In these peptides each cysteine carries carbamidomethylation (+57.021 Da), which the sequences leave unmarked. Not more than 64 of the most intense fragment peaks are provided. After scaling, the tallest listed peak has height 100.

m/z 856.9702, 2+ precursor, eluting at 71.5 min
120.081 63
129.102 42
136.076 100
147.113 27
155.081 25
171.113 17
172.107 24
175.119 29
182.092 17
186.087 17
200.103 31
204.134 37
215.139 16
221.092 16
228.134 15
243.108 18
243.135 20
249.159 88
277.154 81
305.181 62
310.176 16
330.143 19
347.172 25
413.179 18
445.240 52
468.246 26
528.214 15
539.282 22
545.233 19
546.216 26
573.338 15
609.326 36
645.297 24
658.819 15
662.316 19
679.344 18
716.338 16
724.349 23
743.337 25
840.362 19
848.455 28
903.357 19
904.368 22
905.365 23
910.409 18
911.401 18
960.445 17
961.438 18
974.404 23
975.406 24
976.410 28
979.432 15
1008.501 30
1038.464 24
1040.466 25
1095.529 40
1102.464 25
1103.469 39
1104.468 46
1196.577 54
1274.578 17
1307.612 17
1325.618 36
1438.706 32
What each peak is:
- 175.119: y1
- 848.455: precursor-NH3++
Candidate: SNRLEELVLENAGLR
P(correct): 0.60
Measured neutral mass: 1711.926 Da

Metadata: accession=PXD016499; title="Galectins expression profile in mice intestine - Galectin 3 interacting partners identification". Sampled organism(s): Mus musculus. Recorded for this sample: strain: C57BL/6; material: jejunum enterocytes. Protein digestion was performed with trypsin. The data were collected using HCD fragmentation.